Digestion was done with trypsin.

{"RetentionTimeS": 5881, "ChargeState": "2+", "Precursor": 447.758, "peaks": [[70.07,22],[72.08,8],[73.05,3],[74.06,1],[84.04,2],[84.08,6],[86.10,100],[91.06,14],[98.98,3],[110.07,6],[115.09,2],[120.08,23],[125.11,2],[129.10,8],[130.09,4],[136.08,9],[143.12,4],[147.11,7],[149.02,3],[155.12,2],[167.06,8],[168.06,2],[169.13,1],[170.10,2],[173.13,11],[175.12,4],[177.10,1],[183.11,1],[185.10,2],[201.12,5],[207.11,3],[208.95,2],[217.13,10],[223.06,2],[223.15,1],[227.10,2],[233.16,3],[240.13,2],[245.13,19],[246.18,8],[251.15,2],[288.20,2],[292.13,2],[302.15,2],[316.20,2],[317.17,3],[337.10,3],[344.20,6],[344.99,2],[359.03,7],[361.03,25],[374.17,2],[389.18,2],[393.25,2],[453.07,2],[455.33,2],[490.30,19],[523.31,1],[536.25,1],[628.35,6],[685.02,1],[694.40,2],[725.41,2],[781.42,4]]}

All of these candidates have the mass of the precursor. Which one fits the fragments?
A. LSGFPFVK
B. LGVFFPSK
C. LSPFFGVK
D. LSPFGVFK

A = LSGFPFVK. b and y ions matched: 7 for A, 2 for B, 5 for C and 5 for D.

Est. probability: 99%
Interpreted peaks: y1 (147.11), y2 (246.18), y3 (393.25), y4 (490.30), y6 (694.40), y7 (781.42), b2 (201.12), y1-18 (129.10), y1-17 (130.09), b2-18 (183.11), b3-18 (240.13), a2 (173.13), internal FP-28 (217.13), internal FP (245.13), internal SGF (292.13), internal GFP (302.15), internal PFV (344.20), internal SGFP (389.18), Imm-P (70.07), Imm-V (72.08), Imm-K-17 (84.08), Imm-L/I (86.10), Imm-F (120.08)